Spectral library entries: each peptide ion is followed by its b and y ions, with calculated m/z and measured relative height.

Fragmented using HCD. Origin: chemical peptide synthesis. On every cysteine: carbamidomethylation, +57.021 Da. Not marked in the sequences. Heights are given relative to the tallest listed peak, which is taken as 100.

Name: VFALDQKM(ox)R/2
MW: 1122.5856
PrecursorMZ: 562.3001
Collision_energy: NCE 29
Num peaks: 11
175.119 5 y1
247.144 42 b2
318.181 37 b3
347.171 1 y5++
403.713 4 y6++
431.265 2 b4
512.766 1 y8++
693.335 71 y5
806.419 38 y6
877.456 100 y7
1024.524 14 y8

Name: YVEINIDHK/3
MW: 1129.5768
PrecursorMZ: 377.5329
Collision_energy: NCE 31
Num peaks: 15
142.589 4 y2++
147.113 16 y1
200.103 8 y3++
263.139 48 b2
284.172 100 y2
313.666 8 y5++
370.208 12 y6++
392.182 44 b3
399.199 62 y3
484.264 7 y8++
505.266 6 b4
512.283 38 y4
626.326 73 y5
739.410 38 y6
868.452 19 y7

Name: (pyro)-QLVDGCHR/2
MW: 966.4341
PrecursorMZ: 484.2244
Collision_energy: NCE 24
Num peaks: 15
175.119 18 y1
225.123 4 b2
265.119 56 y4++
312.178 22 y2
322.632 56 y5++
324.192 23 b3
372.166 68 y6++
428.708 4 y7++
439.219 18 b4
472.209 9 y3
496.240 4 b5
529.230 77 y4
644.257 100 y5
743.325 11 y6
793.330 8 b7

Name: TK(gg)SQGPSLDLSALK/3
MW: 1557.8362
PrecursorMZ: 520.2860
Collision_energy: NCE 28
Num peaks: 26
147.113 12 y1
260.197 6 y2
308.656 3 b5++
331.234 5 y3
344.193 16 b2
357.182 4 b6++
380.234 6 y7++
400.698 6 b7++
418.266 20 y4
431.225 6 b3
472.277 37 y9++
500.787 3 y10++
514.754 3 b9++
531.350 28 y5
559.283 10 b4
608.333 3 y12++
616.305 49 b5
646.377 100 y6
650.331 2 b12++
729.402 2 y13++
759.461 41 y7
800.390 19 b7
846.493 53 y8
943.546 12 y9
1000.567 9 y10
1028.501 4 b9

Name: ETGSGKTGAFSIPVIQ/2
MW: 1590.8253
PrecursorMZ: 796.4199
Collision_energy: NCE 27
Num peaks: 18
147.076 29 y1
231.098 1 b2
260.160 59 y2
359.229 1 y3
456.282 100 y4
512.241 3 b11++
560.267 4 b6
568.783 3 b12++
569.366 2 y5
617.309 5 b13++
661.315 2 b7
666.843 3 b14++
789.374 2 b9
936.442 3 b10
1023.474 4 b11
1136.558 32 b12
1332.679 9 b14
1445.763 4 b15

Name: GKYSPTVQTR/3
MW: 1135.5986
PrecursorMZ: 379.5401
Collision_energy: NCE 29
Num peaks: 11
175.119 38 y1
186.124 10 b2
276.167 27 y2
349.187 10 b3
351.201 4 y6++
404.225 100 y3
436.219 54 b4
503.294 52 y4
604.341 17 y5
634.320 17 b6
701.394 12 y6

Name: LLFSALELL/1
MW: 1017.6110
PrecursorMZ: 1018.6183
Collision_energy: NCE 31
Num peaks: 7
227.175 100 b2
245.186 17 y2
374.244 26 b3
461.276 24 b4
532.313 73 b5
645.397 28 b6
774.440 32 b7

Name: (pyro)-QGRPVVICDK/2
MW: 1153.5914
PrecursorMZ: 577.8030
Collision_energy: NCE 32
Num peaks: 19
147.113 62 y1
261.145 2 b5++
262.140 68 y2
310.679 5 b6++
325.162 40 b3
367.221 4 b7++
415.726 12 y7++
422.170 99 y3
447.237 1 b8++
493.776 2 y8++
521.283 28 b5
522.287 5 y9++
535.254 41 y4
620.352 100 b6
634.323 18 y5
733.436 98 b7
830.444 19 y7
893.466 33 b8
1008.493 64 b9

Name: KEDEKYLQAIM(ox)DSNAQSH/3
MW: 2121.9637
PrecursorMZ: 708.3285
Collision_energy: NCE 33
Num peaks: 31
156.077 100 y1
186.087 2 y3++
243.109 65 y2
258.145 8 b2
371.167 17 y3
373.172 15 b3
397.190 2 b6++
442.204 20 y4
453.175 7 y8++
453.732 5 b7++
502.214 14 b4
509.717 3 y9++
517.761 2 b8++
553.280 11 b9++
556.247 13 y5
609.822 3 b10++
630.309 15 b5
643.279 22 y6
683.340 1 b11++
758.306 33 y7
784.369 2 b13++
793.373 11 b6
811.386 2 y14++
905.342 25 y8
906.457 7 b7
933.420 2 y16++
1018.426 8 y9
1034.515 5 b8
1089.463 8 y10
1105.552 9 b9
1218.636 3 b10

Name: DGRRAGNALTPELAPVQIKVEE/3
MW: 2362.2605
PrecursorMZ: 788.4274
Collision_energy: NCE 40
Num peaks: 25
148.060 5 y1
243.133 3 b4++
277.103 2 y2
329.157 4 b3
364.183 4 b7++
376.171 1 y3
399.702 7 b8++
456.244 6 b9++
485.258 5 b4
504.266 11 y4
506.768 16 b10++
555.294 2 b11++
617.350 2 y5
619.815 100 b12++
676.357 47 b13++
711.876 68 b14++
760.402 14 b15++
798.397 1 b8
809.937 19 b16++
818.961 8 y15++
873.966 24 b17++
911.481 2 b9
930.508 2 b18++
940.012 1 y18++
1238.624 1 b12

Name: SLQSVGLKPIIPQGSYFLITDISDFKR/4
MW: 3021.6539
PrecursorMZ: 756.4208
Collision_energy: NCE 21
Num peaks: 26
201.123 7 b2
329.182 6 b3
416.214 3 b4
512.313 3 b10++
515.282 5 b5
568.856 7 b11++
572.304 1 b6
629.660 100 y16+++
667.354 4 y17+++
685.388 5 b7
737.400 4 y19+++
780.098 4 y20+++
813.483 2 b8
817.793 2 y21+++
831.430 7 y14++
836.800 30 y22+++
869.823 6 y23+++
895.460 3 y15++
898.834 16 y24+++
941.520 11 y25+++
943.986 54 y16++
981.500 1 y8
1000.528 2 y17++
1023.620 8 b10
1105.596 4 y19++
1136.704 18 b11

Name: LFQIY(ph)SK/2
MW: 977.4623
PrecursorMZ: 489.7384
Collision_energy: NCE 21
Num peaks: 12
147.113 2 y1
234.145 3 y2
261.160 93 b2
359.662 45 y5++
389.218 41 b3
433.196 40 y6++
477.174 38 y3
502.302 7 b4
590.259 80 y4
718.317 100 y5
745.332 2 b5
865.386 30 y6